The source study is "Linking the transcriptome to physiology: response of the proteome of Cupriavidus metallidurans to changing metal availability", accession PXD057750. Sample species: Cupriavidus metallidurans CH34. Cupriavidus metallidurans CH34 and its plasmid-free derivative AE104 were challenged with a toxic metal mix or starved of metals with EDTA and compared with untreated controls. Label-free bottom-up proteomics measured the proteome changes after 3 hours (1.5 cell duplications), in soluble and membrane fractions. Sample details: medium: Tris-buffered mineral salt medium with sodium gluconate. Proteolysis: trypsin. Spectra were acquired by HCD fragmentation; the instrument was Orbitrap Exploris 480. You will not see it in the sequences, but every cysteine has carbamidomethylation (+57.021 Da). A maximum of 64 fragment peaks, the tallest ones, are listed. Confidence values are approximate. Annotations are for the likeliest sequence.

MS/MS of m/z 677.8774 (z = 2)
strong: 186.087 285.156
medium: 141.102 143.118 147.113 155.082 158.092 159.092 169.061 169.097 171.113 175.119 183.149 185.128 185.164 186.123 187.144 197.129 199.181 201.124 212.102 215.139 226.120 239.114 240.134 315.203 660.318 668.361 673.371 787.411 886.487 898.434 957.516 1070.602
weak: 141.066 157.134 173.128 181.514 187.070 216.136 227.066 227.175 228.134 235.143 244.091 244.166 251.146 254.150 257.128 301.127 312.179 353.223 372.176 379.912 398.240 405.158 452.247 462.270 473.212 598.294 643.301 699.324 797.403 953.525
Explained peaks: y1 = 147.113, y3 = 315.203, y4 = 462.270, y6 = 673.371, y7 = 787.411, y8 = 886.487, y9 = 957.516, y10 = 1070.602, b2 = 186.087, b3 = 285.156, b4 = 398.240, y2-NH3 = 201.124, b2-NH3 = 169.061, b5-NH3 = 452.247, a2 = 158.092, internal-PA-CO = 141.102, internal-AV-CO = 143.118, internal-IA-CO = 157.134, internal-PA = 169.097, internal-AV = 171.113, internal-IA = 185.128, internal-NP = 212.102, internal-NPNF = 473.212
Peptide candidates:
  ANVIAVNPNFPAK	firm
Mods: none | Elemental formula: C62H99N17O17 | Monoisotopic mass: 1353.7405 Da | Cleavages seen: 9 of 12 | Order not fixed by the main ion series: A1-N2, P8-N9, P11-A12